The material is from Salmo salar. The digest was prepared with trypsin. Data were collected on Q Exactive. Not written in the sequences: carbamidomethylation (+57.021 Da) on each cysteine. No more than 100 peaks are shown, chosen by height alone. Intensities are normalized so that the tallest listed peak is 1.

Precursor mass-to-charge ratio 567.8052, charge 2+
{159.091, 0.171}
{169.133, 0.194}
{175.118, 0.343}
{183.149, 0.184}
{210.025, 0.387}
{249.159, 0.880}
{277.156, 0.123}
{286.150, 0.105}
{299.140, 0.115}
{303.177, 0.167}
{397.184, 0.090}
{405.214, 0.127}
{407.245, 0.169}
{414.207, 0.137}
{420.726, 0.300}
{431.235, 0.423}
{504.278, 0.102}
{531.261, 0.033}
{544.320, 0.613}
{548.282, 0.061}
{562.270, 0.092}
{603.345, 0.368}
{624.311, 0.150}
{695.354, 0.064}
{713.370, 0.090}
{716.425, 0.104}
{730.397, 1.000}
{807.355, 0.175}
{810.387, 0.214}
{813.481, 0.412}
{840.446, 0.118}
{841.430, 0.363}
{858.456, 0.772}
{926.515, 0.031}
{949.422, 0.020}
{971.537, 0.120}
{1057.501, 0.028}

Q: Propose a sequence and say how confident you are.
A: YLQWIQQR
Assignment confidence: very strong

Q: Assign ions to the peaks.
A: immonium W (159.091) | y1 (175.118) | a2 (249.159) | b2 (277.156) | y2-NH3 (286.150) | y2 (303.177) | b3 (405.214) | y3-NH3 (414.207) | y3 (431.235) | y4 (544.320) | y5-NH3 (713.370) | y5 (730.397) | y6-NH3 (841.430) | y6 (858.456) | y7 (971.537)

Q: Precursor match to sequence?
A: Error -2.1 ppm vs. calculated m/z 567.8064.

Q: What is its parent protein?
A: Vitamin K-dependent protein Z (LOC106574654, A0A1S3MTM4), residues 459 to 466 (shared; other genes: 1).